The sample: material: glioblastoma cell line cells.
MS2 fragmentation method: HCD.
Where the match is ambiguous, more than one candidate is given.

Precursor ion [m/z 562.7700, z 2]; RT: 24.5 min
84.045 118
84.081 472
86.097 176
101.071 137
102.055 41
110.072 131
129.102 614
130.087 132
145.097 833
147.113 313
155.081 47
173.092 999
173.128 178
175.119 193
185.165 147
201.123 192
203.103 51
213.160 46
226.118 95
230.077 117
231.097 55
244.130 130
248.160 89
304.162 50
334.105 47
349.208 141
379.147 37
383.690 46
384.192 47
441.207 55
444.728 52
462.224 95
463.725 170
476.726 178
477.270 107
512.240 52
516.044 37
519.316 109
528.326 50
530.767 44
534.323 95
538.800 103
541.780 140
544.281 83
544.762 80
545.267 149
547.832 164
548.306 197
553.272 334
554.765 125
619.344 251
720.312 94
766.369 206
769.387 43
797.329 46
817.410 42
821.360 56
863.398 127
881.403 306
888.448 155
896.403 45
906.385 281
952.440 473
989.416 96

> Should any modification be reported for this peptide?
Yes, it has oxidation on M5.

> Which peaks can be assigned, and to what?
| m/z | ion |
|---|---|
| 84.045 | imm Q-NH3 |
| 84.081 | imm K-NH3 |
| 101.071 | imm Q |
| 129.102 | y1-H2O |
| 130.087 | y1-NH3 |
| 145.097 | a2 |
| 147.113 | y1 |
| 155.081 | b2-H2O |
| 173.092 | b2 |
| 203.103 | int TT |
| 226.118 | b3-H2O |
| 244.130 | b3 |
| 248.160 | y2 |
| 334.105 | int ADM[+15.9949] |
| 349.208 | y3 |
| 383.690 | y7^2+ |
| 441.207 | y8^2+ |
| 444.728 | y9-CH4SO^2+ |
| 476.726 | y9^2+ |
| 477.270 | y4 |
| 512.240 | y10^2+ |
| 530.767 | prec-CH4SO^2+ |
| 548.306 | y5 |
| 619.344 | y6 |
| 766.369 | y7 |
| 817.410 | y8-CH4SO |
| 863.398 | y8-H2O |
| 881.403 | y8 |
| 888.448 | y9-CH4SO |
| 952.440 | y9 |

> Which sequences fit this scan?
1. TAADM[+15.9949]AAQTTK (very strong)

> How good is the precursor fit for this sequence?
Taking 562.7662 as the calculated m/z, the error equals +6.7 ppm.

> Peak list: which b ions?
b2 and b3.

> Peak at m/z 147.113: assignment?
The peak at m/z 147.113 is assigned to y1, which represents the last residue (K), charge 1+.